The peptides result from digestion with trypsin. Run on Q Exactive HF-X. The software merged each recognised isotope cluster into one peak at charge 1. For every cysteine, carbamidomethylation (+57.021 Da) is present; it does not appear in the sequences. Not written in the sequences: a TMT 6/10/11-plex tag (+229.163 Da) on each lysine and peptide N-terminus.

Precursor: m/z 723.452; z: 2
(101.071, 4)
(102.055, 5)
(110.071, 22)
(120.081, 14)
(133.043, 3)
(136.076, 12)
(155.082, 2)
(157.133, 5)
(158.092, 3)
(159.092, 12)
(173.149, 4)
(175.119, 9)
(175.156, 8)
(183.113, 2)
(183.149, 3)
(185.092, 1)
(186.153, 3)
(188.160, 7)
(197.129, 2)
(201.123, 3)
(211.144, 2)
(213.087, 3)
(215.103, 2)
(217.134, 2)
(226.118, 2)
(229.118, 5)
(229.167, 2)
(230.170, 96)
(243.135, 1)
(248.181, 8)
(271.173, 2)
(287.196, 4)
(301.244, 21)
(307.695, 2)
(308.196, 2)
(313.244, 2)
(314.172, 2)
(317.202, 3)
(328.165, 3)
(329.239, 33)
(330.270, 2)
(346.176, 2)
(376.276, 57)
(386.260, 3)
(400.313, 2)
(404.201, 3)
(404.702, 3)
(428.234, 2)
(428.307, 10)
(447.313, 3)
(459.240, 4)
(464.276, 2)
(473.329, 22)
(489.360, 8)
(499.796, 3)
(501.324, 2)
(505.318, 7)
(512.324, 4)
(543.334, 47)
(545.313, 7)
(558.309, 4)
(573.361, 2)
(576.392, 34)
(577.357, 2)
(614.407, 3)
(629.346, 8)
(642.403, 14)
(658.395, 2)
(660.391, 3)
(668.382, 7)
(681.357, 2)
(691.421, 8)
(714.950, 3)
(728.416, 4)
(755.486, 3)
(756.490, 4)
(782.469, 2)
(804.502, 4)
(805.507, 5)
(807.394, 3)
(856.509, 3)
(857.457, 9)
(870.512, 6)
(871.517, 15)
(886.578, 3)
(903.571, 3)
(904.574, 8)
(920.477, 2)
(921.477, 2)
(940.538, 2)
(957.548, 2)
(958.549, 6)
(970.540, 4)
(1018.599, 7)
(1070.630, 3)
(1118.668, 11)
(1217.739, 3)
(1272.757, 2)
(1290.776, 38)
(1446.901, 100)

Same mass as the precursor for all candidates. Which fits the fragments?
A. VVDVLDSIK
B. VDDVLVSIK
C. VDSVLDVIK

Answer: A

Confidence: very high
Peak annotations: {"230.170": "cleaved tag", "376.276": "y1", "543.334": "b3", "576.392": "y3", "329.239": "b1", "301.244": "a1", "642.403": "b4", "428.307": "b2", "691.421": "y4", "489.360": "y2", "1018.599": "y7", "870.512": "b6", "804.502": "y5", "903.571": "y6", "614.407": "a4", "1070.630": "b8", "755.486": "b5", "314.172": "int. VDV", "400.313": "a2", "957.548": "b7"}